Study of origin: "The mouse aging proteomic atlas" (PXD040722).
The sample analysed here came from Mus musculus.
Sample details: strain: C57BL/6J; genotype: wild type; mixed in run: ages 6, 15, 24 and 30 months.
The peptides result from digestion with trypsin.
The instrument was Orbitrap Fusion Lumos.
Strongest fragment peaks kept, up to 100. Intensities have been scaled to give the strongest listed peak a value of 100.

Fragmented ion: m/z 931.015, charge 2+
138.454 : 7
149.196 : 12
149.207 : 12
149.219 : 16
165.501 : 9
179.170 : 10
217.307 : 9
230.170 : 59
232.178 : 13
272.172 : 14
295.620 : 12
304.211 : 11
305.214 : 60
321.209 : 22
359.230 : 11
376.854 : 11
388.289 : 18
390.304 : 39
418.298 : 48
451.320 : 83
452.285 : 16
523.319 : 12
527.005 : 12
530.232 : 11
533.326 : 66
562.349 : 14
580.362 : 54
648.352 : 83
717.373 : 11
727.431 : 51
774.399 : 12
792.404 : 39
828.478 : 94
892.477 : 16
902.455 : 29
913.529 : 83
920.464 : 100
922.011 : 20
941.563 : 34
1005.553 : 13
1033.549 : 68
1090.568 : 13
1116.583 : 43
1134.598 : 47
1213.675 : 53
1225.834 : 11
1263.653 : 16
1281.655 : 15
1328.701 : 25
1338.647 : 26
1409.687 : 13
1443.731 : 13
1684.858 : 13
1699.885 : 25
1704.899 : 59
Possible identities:
  (tmtpro)-LN(deam)DGSQITFEK(tmtpro) [99%]
Mods: a TMTpro tag on the N-terminus, deamidation on N2 and a TMTpro tag on K11; Calculated mass: 1860.0126 Da; Intensity explained: 66%; From protein: Apoptosis-inducing factor 1, mitochondrial (Aifm1, Q9Z0X1); Residues: 244-254; Measured neutral mass: 1860.015 Da; Order not shown by the fragments: G4-S5
Fragment annotation:
| m/z | ion |
|---|---|
| 451.32 | y1 |
| 580.36 | y2 |
| 727.43 | y3 |
| 828.48 | y4 |
| 941.56 | y5 |
| 1213.68 | y8 |
| 1328.70 | y9 |
| 1443.73 | y10 |
| 418.30 | b1 |
| 533.33 | b2 |
| 648.35 | b3 |
| 792.40 | b5 |
| 920.46 | b6 |
| 1033.55 | b7 |
| 1134.60 | b8 |
| 1281.66 | b9 |
| 562.35 | y2-H2O |
| 774.40 | b5-H2O |
| 902.46 | b6-H2O |
| 1116.58 | b8-H2O |
| 1263.65 | b9-H2O |
| 390.30 | a1 |
| 1005.55 | a7 |
| 922.01 | parent-H2O++ |
| 305.21 | whole tag |